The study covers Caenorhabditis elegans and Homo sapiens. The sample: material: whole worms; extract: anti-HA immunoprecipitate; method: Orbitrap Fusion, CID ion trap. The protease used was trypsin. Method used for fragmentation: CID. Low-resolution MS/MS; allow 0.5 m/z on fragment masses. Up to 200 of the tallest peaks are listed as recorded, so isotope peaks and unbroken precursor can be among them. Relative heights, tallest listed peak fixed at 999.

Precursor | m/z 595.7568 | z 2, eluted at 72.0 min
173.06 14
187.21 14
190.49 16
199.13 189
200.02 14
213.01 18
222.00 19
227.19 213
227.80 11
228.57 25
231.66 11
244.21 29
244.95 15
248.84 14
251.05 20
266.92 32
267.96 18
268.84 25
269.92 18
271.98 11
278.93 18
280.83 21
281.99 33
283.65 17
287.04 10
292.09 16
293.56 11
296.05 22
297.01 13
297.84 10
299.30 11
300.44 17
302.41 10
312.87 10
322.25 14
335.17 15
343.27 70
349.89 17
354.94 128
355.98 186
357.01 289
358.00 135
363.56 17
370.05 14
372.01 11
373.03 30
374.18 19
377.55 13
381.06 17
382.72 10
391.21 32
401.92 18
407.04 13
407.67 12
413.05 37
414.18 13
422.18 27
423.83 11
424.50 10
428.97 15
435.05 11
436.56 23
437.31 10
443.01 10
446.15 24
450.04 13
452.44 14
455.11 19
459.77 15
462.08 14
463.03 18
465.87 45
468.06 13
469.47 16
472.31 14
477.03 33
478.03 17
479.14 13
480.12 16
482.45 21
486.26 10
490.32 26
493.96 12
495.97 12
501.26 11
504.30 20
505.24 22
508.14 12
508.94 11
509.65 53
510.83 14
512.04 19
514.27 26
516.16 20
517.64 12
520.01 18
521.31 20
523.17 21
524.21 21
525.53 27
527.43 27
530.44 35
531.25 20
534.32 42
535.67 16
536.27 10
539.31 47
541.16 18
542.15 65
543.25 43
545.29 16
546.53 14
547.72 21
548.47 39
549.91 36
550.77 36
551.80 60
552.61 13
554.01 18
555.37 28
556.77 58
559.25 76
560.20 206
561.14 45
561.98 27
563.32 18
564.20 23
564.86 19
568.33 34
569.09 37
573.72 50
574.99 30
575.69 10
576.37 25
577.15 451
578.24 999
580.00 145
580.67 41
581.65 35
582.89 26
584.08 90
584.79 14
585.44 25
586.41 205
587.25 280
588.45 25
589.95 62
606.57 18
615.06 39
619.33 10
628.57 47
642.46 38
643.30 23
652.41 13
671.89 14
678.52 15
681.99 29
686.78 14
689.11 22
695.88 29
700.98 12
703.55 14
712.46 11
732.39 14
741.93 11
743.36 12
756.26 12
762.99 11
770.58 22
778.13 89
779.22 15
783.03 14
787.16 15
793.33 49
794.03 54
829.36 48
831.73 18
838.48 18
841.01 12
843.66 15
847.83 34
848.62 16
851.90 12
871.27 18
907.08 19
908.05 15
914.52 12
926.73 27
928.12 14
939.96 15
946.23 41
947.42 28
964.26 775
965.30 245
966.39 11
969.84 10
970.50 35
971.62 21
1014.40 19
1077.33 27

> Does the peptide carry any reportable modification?
Yes. Modification list: methylthio (MMTS) blocking on C6 and methylthio (MMTS) blocking on C9.

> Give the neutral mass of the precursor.
Computed: 1189.499 Da. Method: (m/z − 1.00728) × 2.

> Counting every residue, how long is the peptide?
Residue count: 10.

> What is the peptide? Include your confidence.
IIGEYC[+45.9877]GLC[+45.9877]K (confidence 0.99)

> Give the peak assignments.
199.13,a2
227.19,b2
296.05,y2
413.05,b4
414.18,b4 M+1
576.37,b5
586.41,precursor-H2O++
615.06,y5
778.13,y6
779.22,y6 M+1
946.23,y8-H2O
947.42,y8-H2O M+1
964.26,y8
965.30,y8 M+1
1077.33,y9

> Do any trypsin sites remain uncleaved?
No missed cleavages.

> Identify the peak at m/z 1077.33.
The m/z 1077.33 peak is y9, meaning the last 9 residues (IGEYCGLCK), charge 1+.

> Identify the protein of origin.
Small ribosomal subunit protein eS12 (rps-12, P49196, Caenorhabditis elegans), residues 92 to 101.

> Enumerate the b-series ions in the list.
b2, b4 and b5.